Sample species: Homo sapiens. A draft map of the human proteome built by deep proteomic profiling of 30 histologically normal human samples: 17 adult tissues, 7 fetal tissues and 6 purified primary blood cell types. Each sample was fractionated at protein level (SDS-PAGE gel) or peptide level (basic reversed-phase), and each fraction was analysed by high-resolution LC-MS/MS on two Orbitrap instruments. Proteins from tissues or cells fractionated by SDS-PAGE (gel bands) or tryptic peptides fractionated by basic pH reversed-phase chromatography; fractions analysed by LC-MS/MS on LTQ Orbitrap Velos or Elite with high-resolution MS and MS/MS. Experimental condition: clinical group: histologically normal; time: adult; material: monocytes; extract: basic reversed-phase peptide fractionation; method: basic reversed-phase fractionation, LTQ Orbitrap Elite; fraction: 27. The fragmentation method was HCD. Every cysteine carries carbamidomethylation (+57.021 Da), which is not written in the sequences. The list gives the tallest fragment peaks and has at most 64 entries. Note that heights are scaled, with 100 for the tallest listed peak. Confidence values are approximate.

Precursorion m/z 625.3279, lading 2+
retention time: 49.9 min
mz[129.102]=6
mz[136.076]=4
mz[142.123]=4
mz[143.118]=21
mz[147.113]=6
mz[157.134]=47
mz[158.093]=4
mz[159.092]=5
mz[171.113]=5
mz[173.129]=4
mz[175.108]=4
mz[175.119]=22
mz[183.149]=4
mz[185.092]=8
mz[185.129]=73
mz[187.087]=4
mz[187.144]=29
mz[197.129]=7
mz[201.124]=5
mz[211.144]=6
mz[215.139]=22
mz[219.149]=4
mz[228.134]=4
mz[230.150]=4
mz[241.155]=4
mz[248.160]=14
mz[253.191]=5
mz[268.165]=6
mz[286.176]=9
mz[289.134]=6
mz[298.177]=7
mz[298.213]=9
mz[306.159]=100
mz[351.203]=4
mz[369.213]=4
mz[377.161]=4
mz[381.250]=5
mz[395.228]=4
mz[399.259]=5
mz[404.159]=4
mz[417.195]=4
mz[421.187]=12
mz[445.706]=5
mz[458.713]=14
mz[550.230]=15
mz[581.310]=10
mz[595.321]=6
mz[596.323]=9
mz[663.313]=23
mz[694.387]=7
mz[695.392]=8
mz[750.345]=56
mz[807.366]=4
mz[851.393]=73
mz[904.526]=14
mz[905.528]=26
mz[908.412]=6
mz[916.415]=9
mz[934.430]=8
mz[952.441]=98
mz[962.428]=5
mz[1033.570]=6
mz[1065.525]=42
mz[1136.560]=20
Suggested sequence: LALTTSLEDMR (99%)
Chemical formula: C52H92N14O19S | Calculated monoisotopic mass: 1248.6384 Da | Explained intensity: 73% | Bond coverage: 10 of 10 | Protein: C-1-tetrahydrofolate synthase, cytoplasmic (MTHFD1, P11586) | Residues whose order the peaks leave open: none
Fragment assignments:
175.119 y1
306.159 y2
421.187 y3
550.230 y4
663.313 y5
750.345 y6
851.393 y7
952.441 y8
1065.525 y9
1136.560 y10
185.129 b2
298.213 b3
399.259 b4
158.093 y1-NH3
289.134 y2-NH3
404.159 y3-NH3
417.195 y7-H2O²⁺
934.430 y8-H2O
381.250 b4-H2O
157.134 a2
173.129 internal SL-CO
187.144 internal LT-CO
197.129 internal LT-H2O
201.124 internal SL
215.139 internal LT
268.165 internal ALT-H2O
286.176 internal ALT